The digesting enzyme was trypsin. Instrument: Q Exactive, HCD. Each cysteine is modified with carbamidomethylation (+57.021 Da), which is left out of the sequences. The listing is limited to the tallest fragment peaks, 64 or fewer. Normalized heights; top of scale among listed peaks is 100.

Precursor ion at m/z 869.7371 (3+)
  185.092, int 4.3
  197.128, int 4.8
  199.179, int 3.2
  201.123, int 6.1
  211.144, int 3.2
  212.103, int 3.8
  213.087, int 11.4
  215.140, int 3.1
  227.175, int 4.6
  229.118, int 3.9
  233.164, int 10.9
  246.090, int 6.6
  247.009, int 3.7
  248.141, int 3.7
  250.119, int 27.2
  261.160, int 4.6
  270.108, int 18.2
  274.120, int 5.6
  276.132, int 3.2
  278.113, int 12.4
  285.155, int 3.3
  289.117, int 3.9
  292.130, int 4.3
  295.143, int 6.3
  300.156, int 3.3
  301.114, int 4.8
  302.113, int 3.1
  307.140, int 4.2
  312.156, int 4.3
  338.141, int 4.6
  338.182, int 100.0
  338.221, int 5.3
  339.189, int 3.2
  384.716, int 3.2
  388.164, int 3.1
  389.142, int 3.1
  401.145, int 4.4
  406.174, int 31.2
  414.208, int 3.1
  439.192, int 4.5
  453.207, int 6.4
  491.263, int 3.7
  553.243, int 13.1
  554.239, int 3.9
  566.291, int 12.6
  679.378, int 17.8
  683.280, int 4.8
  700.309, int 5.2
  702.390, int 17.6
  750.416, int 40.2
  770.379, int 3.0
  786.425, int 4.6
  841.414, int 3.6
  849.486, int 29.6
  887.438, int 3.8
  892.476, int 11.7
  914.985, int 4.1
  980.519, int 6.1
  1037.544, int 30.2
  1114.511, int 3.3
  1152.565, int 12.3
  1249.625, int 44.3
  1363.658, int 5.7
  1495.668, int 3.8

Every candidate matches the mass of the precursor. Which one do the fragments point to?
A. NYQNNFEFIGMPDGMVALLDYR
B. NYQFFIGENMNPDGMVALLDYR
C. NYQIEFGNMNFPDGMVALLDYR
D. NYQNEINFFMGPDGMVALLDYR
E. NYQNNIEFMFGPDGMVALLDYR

Choice B, NYQFFIGENMNPDGMVALLDYR.

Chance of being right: 99%
Peak annotations:
mz,ion
338.182,y2
453.207,y3
566.291,y4
679.378,y5
750.416,y6
849.486,y7
980.519,y8
1037.544,y9
1152.565,y10
1249.625,y11
1363.658,y12
278.113,b2
406.174,b3
553.243,b4
700.309,b5
388.164,b3-18
389.142,b3-17
683.280,b5-17
250.119,a2
185.092,PD-28 internal
199.179,LL-28 internal
201.123,LD-28 internal
212.103,NP internal
213.087,PD internal
227.175,LL internal
229.118,LD internal
233.164,FI-28 internal
246.090,NM internal
248.141,QF-28 internal
261.160,FI internal
270.108,PDG internal
276.132,QF internal
292.130,YQ internal
295.143,FF internal
300.156,IGE internal
301.114,GEN internal
401.145,PDGM internal